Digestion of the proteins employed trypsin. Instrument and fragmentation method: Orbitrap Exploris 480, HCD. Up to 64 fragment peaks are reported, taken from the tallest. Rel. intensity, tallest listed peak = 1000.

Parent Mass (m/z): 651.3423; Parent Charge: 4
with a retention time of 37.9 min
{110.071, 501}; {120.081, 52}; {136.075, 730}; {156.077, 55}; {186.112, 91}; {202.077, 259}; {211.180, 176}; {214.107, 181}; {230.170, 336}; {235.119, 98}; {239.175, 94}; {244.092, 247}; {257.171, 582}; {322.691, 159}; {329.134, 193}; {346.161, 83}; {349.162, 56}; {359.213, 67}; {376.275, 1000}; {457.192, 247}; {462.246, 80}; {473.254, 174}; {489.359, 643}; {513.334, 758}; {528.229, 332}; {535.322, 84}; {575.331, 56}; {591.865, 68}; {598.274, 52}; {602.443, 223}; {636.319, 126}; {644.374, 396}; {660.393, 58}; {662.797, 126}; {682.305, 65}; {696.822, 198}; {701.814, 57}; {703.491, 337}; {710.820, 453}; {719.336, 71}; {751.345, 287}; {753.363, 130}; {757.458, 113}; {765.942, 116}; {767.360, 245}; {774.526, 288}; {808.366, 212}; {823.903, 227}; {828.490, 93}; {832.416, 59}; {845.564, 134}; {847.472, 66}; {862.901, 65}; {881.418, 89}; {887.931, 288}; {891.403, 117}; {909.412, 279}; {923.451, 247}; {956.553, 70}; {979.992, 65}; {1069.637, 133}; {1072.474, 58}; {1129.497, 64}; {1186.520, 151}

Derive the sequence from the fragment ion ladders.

At charge 4+, a precursor m/z of 651.3423 gives a neutral mass of 2601.340 Da.

Starting from water plus a proton (19.018), the y series reads from the C-terminus:
y1 376.275: +357.257 = K(+229.16)
y2 513.334: +137.059 = H
y3 644.374: +131.040 = M
y4 757.458: +113.084 = L/I
y5 828.490: +71.032 = A
y6 956.553: +128.063 = Q
y7 1069.637: +113.084 = L/I
Step from the final y ion to the whole peptide (MH+): 1532.71 = residues left unassigned

Beginning at a proton (1.007), read the b ions from the N-terminus:
b1 359.213: +358.206 = E with the terminal +229.16
b2 473.254: +114.041 = N
b3 636.319: +163.065 = Y
b4 751.345: +115.026 = a mass that would fit D
b5 808.366: +57.021 = G
b6 909.412: +101.046 = T
b7 1072.474: +163.062 = Y
b8 1129.497: +57.023 = G
b9 1186.520: +57.023 = G

Joining the ladders at b 1186.520 and y 1069.637: 347.20 = residues left unassigned

The steps fix [+229.1629]-ENY<gap 115.026>GTYGG<gap 347.20>LQALMHK[+229.1629], where a mass stands for residues that they leave open. Read L as L or I.

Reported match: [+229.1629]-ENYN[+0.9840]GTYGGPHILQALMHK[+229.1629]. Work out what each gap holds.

115.026 Da is N[+0.9840], whose residues add up to 115.027.
347.20 Da is PHI, whose residues add up to 347.196.
The whole peptide comes to 2601.342 Da, against 2601.340 measured.

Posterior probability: 99%
Peak identities: 376.275 [y1+], 513.334 [y2+], 257.171 [y2++], 644.374 [y3+], 322.691 [y3++], 757.458 [y4+], 828.490 [y5+], 956.553 [y6+], 1069.637 [y7+], 535.322 [y7++], 591.865 [y8++], 660.393 [y9++], 765.942 [y12++], 847.472 [y13++], 359.213 [b1+], 473.254 [b2+], 636.319 [b3+], 751.345 [b4+], 808.366 [b5+], 909.412 [b6+], 1072.474 [b7+], 1129.497 [b8+], 1186.520 [b9+], 710.820 [b11++], 767.360 [b12++], 823.903 [b13++], 887.931 [b14++], 923.451 [b15++], 979.992 [b16++], 891.403 [b6-H2O+], 701.814 [b11-H2O++], 881.418 [a6+], 235.119 [internal PH], 349.162 [internal GGPH], 110.071 [immonium H], 136.075 [immonium Y], 230.170 [whole tag]